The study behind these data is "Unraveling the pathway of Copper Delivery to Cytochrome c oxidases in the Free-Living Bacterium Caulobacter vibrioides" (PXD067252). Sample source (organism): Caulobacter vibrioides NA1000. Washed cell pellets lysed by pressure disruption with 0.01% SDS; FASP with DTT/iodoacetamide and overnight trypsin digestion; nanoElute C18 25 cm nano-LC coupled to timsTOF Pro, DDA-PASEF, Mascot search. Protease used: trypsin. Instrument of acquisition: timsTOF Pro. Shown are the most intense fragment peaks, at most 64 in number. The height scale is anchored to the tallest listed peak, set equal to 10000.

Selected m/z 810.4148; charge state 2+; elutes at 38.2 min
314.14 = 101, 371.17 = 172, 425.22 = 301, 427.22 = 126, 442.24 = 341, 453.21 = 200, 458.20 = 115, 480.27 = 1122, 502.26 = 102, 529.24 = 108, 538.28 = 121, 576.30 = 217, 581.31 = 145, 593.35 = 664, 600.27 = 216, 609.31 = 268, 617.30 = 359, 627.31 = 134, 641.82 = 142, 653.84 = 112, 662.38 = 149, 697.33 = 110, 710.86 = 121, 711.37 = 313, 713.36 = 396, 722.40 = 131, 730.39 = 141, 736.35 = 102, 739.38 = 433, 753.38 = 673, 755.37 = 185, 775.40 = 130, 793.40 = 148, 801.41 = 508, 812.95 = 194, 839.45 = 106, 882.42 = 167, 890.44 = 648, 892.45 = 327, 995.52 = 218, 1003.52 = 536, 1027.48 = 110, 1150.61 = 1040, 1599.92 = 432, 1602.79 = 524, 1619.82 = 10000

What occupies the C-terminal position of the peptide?
That is arginine (R).

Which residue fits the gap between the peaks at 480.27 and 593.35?
gap=113.08; residue=leucine or isoleucine (L/I); residue mass=113.08

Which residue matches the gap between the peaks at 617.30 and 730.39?
Gap: 113.09 | Match: leucine or isoleucine (L/I) | Residue mass: 113.08

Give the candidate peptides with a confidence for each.
AAGNGVFLHC[Carbamidomethyl]LPAHR
ID confidence: secure, 99%

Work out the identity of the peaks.
mz,ion
314.14,b4
371.17,b5
425.22,b9-18^2
453.21,b6-17
480.27,y4
502.26,y8^2
593.35,y5
600.27,b7-17
617.30,b7
653.84,y11^2
710.86,y12^2
713.36,b8-17
730.39,b8
736.35,y6-17
739.38,y13^2
753.38,y6
801.41,p-18^2
890.44,y7
1003.52,y8
1027.48,b10
1150.61,y9
1619.82,p

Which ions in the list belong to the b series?
b4, b5, b7, b8 and b10.